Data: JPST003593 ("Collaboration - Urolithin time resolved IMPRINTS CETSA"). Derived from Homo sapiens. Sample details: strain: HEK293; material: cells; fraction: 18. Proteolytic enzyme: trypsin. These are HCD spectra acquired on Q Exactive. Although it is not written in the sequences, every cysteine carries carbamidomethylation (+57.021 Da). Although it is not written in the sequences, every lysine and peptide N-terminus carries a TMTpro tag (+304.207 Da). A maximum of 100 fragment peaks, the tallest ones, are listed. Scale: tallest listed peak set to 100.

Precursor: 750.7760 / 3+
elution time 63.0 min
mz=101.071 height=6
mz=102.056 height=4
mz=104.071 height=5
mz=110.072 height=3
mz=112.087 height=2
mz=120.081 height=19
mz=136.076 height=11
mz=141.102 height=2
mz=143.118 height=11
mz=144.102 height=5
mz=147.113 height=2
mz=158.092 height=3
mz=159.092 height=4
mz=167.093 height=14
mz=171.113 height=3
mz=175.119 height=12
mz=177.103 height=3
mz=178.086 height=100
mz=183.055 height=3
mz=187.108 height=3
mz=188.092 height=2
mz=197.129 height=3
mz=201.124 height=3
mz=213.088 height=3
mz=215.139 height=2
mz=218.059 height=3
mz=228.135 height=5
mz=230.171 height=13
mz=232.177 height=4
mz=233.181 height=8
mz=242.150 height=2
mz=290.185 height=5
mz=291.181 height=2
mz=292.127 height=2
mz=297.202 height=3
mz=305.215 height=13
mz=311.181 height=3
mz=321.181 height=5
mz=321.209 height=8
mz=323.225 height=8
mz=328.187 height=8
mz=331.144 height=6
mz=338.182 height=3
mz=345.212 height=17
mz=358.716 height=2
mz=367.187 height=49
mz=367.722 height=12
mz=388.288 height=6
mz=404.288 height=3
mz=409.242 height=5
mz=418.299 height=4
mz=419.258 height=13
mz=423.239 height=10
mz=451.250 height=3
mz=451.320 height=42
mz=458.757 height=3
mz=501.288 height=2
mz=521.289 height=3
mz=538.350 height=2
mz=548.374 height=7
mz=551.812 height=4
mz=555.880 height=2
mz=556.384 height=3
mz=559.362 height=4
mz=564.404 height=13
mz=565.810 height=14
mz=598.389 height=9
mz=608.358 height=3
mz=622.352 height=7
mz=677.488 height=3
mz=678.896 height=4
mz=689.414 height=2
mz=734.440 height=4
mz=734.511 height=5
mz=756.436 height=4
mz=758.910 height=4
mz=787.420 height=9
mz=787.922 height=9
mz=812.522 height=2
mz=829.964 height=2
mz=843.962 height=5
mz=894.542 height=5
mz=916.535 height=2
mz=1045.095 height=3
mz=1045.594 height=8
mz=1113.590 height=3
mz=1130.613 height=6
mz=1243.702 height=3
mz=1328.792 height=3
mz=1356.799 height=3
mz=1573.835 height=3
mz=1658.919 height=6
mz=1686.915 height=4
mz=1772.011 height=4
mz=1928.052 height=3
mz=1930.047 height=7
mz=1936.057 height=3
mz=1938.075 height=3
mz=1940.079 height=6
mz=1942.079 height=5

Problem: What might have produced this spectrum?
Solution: {"NPTRVEEIICGLIK": "very strong, 99%"}

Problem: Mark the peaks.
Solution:
102.06  imm E
112.09  imm R-17
305.22  cleaved tag
331.14  internal ICG
419.26  b_1
451.32  y_1
501.29  b_6^2+
564.40  y_2
565.81  b_7^2+
622.35  b_8^2+
677.49  y_3
678.90  b_9^2+
734.51  y_4
756.44  b_4-17
758.91  b_10^2+
787.42  b_11^2+
787.92  b_11^2+ iso1
843.96  b_12^2+
894.54  y_5
916.54  y_13^2+
1113.59  b_7-17
1130.61  b_7
1243.70  b_8
1573.84  b_11
1658.92  a_12
1686.92  b_12

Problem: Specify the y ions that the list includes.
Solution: y1, y2, y3, y4, y5 and y13.

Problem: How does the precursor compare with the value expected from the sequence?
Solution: Using the theoretical m/z of 750.7760, one obtains an error of 0.0 ppm.